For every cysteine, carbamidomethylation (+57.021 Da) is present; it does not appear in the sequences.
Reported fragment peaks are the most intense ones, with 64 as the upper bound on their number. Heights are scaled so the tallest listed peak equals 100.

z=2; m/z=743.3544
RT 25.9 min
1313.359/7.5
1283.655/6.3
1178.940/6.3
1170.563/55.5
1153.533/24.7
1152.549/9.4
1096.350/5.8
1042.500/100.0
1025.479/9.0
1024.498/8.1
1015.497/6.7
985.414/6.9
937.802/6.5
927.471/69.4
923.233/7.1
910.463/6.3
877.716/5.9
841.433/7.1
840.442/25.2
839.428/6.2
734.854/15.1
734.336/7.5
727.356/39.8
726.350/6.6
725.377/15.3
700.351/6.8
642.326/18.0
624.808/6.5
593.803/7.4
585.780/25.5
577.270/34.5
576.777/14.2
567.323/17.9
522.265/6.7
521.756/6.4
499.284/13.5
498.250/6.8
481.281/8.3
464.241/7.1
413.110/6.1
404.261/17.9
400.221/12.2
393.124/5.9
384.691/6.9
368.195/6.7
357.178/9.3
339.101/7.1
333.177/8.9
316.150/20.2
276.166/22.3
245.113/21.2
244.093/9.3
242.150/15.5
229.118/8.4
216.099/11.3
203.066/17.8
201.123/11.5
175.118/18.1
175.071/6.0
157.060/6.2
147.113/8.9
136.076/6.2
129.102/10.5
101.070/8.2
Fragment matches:
175.118,y1
276.166,y2
404.261,y3
567.323,y4
727.356,y5
840.442,y6
927.471,y7
464.241,y7^2+
1042.500,y8
521.756,y8^2+
1170.563,y9
585.780,y9^2+
1283.655,y10
642.326,y10^2+
203.066,b2
316.150,b3
1024.498,y8-18
1025.479,y8-17
1152.549,y9-18
1153.533,y9-17
576.777,y9-18^2+
577.270,y9-17^2+
175.071,a2
201.123,int. SL
216.099,int. QD-28
229.118,int. DI
242.150,int. IQ
244.093,int. QD
357.178,int. DIQ
101.070,Q immonium
136.076,Y immonium
Rank 1: SDIQDSLCYKTR
Confidence: 99%
Modifications: only the fixed ones
Molecular formula: C61H100N18O23S
Monoisotopic mass: 1484.6929 Da
Bond coverage: 10 of 11
Stretches of unproven order: S1-D2

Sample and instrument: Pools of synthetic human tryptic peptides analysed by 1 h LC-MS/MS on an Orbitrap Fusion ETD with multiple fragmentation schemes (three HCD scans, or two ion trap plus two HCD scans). Sample conditions: run type: standard. Fragment ions were generated by HCD. The peptides are synthetic standards.